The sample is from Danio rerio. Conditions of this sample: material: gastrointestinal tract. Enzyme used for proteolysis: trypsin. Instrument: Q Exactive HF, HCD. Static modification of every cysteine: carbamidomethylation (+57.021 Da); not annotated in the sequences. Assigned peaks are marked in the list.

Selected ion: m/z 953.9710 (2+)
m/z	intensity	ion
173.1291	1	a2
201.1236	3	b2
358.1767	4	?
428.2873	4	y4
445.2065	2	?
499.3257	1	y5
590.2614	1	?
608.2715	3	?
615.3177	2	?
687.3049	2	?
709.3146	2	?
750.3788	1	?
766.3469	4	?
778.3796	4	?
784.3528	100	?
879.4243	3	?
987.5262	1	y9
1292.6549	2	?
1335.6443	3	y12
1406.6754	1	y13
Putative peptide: TVVSNASCTTNCLAPLAK, fairly high
Mods: only the fixed ones; Elemental formula: C78H135N23O28S2; Theoretical neutral mass: 1905.9288 Da; Protein's organism: Danio rerio; Peptide ends: one end was not made by the enzyme